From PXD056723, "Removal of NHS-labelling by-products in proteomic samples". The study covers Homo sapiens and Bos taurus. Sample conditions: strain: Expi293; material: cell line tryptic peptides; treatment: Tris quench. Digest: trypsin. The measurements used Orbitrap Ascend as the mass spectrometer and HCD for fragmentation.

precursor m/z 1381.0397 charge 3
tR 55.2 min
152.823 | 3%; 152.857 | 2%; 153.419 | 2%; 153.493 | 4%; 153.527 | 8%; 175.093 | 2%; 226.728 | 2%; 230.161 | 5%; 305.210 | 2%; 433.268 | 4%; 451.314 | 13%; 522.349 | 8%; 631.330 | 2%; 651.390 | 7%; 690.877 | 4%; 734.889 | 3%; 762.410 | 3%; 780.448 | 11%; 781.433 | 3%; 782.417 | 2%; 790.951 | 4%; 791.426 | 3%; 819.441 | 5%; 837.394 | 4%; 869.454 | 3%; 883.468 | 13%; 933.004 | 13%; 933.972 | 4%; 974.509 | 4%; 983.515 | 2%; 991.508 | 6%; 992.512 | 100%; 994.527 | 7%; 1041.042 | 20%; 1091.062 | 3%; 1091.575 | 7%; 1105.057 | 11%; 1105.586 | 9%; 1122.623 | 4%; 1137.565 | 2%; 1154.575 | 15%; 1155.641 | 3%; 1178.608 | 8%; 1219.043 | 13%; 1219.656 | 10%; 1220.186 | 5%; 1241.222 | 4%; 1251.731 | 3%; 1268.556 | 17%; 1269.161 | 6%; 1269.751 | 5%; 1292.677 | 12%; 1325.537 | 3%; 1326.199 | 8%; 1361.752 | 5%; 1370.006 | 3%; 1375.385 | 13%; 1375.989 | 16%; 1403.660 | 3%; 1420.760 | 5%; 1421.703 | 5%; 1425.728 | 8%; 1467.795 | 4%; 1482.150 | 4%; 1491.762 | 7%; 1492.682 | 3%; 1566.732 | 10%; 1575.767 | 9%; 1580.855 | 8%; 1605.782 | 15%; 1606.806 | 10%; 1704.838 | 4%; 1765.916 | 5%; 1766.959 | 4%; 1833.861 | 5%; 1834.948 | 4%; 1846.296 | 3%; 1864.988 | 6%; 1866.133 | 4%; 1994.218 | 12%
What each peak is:
- tag ion, 305.210
- b1, 433.268
- y1, 451.314
- y2, 522.349
- y3, 651.390
- b6^2, 690.877
- y4-H2O, 762.410
- b8-NH3^2, 782.417
- b9^2, 819.441
- b10^2, 883.468
- b11^2, 933.004
- y6-H2O, 974.509
- b12^2, 983.515
- y6, 992.512
- b13^2, 1041.042
- y7, 1091.575
- b14^2, 1105.057
- y8, 1178.608
- y10-NH3, 1403.660
- b7, 1467.795
- y11, 1491.762
- b8, 1580.855
- y12, 1605.782
- y13, 1704.838
- b10, 1765.916
- b11, 1864.988
Ranked matches:
- [TMTpro]-QK[TMTpro]QEEESLGQVTDQVEVNAQNSVPDEEAK[TMTpro] | secure, 99%
Modifications: a TMTpro tag on the N-terminus, a TMTpro tag on K2 and a TMTpro tag on K29
Formula: C156[13C]21H289N41[15N]6O65
Calculated monoisotopic mass: 4140.1280 Da
Matched intensity: 46%
Neutral mass: 4140.097 Da
Order taken from the database: K2-E6, V15-E16, A19-N21, P24-E26